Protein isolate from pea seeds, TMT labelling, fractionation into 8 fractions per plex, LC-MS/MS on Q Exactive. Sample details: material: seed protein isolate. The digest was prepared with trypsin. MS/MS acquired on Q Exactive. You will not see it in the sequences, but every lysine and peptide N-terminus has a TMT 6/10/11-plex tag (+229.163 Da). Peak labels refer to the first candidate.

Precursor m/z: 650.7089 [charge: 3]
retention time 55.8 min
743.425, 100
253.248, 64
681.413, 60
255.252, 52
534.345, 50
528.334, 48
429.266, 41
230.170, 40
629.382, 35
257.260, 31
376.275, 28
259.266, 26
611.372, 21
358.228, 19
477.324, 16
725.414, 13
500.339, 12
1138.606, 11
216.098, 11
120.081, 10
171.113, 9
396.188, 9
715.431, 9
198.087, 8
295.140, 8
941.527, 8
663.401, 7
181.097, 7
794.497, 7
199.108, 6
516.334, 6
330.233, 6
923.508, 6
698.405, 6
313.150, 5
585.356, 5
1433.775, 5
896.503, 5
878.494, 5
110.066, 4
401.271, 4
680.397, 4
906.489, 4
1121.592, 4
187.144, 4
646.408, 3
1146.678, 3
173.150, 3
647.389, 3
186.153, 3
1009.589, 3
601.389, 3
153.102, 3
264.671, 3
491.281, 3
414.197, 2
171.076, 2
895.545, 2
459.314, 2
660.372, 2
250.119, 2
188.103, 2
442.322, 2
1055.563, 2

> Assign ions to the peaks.
  376.28 y1 +K
  477.32 y2 +T
  534.35 y3 +G
  681.41 y4 +F
  794.50 y5 +L
  895.55 y6 +T
  1009.59 y7 +N
  358.23 b1 +Q
  429.27 b2 +A
  528.33 b3 +V
  629.38 b4 +T
  743.43 b5 +N
  941.53 b7 +PT
  1055.56 b8 +N
  459.31 y2-H2O
  516.33 y3-H2O
  663.40 y4-H2O
  611.37 b4-H2O
  725.41 b5-H2O
  923.51 b7-H2O
  1138.61 b9-H2O
  330.23 a1
  401.27 a2
  500.34 a3
  601.39 a4
  715.43 a5
  171.11 int. AV
  181.10 int. PT-H2O
  188.10 int. TN-CO
  198.09 int. TN-H2O
  199.11 int. PT
  216.10 int. TN
  295.14 int. TNP-H2O
  313.15 int. TNP
  414.20 int. TNPT
  120.08 immonium F
  230.17 whole tag

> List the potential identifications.
QAVTNPTNTLFGTK (prob. 0.99)

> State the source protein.
Heat shock 70 kDa protein, mitochondrial (HSP1, P37900, Pisum sativum), residues 107 to 120; it is shared, with other genes numbering 1.

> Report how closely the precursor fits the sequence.
The theoretical m/z is 650.7069, which gives an error of +3.1 ppm.

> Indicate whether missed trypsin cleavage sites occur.
No site was missed.